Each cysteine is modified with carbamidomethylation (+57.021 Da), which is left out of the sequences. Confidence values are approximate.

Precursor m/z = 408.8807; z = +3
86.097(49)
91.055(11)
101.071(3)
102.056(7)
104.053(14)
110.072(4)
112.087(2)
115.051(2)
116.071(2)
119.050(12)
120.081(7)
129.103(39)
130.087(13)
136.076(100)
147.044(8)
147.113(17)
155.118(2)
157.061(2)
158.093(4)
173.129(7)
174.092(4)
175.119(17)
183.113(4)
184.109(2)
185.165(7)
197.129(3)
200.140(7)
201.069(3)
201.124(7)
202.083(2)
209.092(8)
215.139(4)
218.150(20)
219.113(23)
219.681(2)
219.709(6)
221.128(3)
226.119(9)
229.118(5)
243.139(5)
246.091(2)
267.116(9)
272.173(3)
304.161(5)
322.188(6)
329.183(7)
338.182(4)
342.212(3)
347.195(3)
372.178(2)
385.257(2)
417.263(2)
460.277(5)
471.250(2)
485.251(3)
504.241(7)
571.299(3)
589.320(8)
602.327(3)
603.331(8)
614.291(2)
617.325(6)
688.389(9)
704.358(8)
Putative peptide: YMNKVELEAK, secure, 99%
Formula: C54H89N13O17S
Calculated monoisotopic mass: 1223.6220 Da
Precursor mass error: -1.4 ppm
Cleavages seen: 6 of 9
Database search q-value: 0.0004
Protein match: Keratin, type II cytoskeletal 5 (KRT5, P13647)
Protein positions: 283-292
Species: Homo sapiens
Specificity: one end was not made by the enzyme
Peak assignments: 86.097 imm. L/I | 102.056 imm. E | 104.053 imm. M | 129.103 y1-H2O | 130.087 y1-NH3 | 136.076 imm. Y | 147.113 y1 | 200.140 y2-H2O | 201.124 y2-NH3 | 218.150 y2 | 229.118 VE internal | 246.091 MN internal | 267.116 a2 | 329.183 y3-H2O | 342.212 NKV internal | 347.195 y3 | 372.178 ELE internal | 460.277 y4 | 589.320 y5 | 688.389 y6

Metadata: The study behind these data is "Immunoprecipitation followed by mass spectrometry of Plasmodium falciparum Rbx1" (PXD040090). The sample originates from Plasmodium falciparum 3D7. Proteolytic enzyme: trypsin. Data were collected with HCD fragmentation on Q Exactive HF.